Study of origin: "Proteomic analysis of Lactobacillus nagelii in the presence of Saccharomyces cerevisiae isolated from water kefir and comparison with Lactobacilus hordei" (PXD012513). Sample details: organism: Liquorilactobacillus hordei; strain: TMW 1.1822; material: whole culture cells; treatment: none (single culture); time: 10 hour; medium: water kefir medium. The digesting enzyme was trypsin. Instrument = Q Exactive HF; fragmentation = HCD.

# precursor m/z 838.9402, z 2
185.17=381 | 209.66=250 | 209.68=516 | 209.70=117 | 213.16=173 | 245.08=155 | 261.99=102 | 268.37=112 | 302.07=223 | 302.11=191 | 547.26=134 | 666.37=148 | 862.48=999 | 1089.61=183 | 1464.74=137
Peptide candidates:
* IVDEMNIPVMAFGLK (0.90)
Chemical formula: C76H125N17O21S2
Theoretical neutral mass: 1675.8677 Da
Error: -1.1 ppm
Explained intensity: 53%
Cleavages seen: 4 of 14
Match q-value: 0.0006
Order taken from the database: I1-V2, D3-M5, N6-I7, P8-V9, M10-K15
Peak annotations: a2 185.17; b2 213.16; internal DE 245.08; y6 666.37; y8 862.48; y10 1089.61